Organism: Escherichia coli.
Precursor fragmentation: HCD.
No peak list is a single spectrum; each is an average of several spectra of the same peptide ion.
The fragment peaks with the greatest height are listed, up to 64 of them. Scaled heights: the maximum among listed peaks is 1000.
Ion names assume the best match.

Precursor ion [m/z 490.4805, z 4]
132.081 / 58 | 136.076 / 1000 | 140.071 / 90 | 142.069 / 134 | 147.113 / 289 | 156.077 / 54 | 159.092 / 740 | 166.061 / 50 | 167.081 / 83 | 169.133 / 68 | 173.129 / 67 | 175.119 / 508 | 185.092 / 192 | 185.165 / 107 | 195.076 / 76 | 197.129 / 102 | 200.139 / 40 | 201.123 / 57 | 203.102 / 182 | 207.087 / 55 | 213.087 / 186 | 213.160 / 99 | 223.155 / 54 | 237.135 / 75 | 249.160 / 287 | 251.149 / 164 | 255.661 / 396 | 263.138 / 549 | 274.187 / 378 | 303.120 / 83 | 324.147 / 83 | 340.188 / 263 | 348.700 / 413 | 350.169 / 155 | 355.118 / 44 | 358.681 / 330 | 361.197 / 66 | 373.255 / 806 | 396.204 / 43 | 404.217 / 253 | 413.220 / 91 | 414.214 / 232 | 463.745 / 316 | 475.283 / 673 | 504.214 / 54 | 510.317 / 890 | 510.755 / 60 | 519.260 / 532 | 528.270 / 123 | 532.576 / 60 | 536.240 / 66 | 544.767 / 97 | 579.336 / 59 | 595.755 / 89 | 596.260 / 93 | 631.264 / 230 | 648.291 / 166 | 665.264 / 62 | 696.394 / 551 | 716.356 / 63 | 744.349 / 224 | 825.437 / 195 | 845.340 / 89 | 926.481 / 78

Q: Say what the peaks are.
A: y1 +R at 175.119 | y2 +V at 274.187 | y3 +V at 373.255 | y4 +H at 510.317 | y4^2+ at 255.661 | y5 +W at 696.394 | y5^2+ at 348.700 | y6 +E at 825.437 | y6^2+ at 413.220 | y7 +T at 926.481 | y7^2+ at 463.745 | y8^2+ +E at 528.270 | b3 +YLH at 414.214 | y5-17^2+ at 340.188 | y6-18^2+ at 404.217 | y8-18^2+ at 519.260 | b3-18 at 396.204 | a2 at 249.160 | internal LH-28 at 223.155 | internal HV at 237.135 | internal LH at 251.149 | internal WH at 324.147 | Y immonium at 136.076 | W immonium at 159.092

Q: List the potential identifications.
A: YLHC(+57.02)NLCETEWHVVR, 0.99

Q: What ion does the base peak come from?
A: Assignment for m/z 136.076: Y immonium, i.e. the immonium ion of tyrosine.

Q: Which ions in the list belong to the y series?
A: y1, y2, y3, y4, y5, y6, y7 and y8.

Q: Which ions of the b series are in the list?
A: b3.